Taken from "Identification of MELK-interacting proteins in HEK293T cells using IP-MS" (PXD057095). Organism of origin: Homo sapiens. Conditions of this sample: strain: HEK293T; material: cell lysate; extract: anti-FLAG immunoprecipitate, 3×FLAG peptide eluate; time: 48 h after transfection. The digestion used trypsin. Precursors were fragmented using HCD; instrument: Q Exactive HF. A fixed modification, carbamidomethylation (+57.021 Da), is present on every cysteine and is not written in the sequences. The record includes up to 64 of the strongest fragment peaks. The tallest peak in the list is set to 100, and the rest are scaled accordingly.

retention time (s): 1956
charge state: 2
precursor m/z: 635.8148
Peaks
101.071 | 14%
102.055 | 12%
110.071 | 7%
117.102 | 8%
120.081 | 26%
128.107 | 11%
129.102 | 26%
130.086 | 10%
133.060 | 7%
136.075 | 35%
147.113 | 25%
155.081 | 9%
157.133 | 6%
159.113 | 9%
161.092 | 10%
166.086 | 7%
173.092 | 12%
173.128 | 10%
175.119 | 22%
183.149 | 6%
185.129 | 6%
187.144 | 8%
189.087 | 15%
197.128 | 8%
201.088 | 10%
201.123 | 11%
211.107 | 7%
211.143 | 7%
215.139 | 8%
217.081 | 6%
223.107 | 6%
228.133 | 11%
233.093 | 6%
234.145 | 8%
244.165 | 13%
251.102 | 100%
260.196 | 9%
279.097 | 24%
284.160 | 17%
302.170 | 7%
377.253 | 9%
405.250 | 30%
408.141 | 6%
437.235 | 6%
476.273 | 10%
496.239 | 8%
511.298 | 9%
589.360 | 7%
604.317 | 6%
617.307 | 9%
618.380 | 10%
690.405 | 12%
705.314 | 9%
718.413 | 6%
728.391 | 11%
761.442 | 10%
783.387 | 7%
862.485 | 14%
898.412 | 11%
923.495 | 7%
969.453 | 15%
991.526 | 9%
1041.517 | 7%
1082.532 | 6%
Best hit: TSLADSSIFDSK (prob. 98%)
PTMs: none; Elemental formula: C54H87N13O22; Calculated mass: 1269.6089 Da; Precursor error: +4.9 ppm; Bonds covered: 7 of 11; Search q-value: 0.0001; Neutral mass: 1269.615 Da; Order taken from the database: T1-S2, S6-I8, F9-D10
Assigned peaks: 147.11 y1 | 234.15 y2 | 496.24 y4 | 783.39 y7 | 898.41 y8 | 969.45 y9 | 1082.53 y10 | 189.09 b2 | 302.17 b3 | 129.10 y1-H2O | 130.09 y1-NH3 | 284.16 b3-H2O | 161.09 a2 | 120.08 imm(F)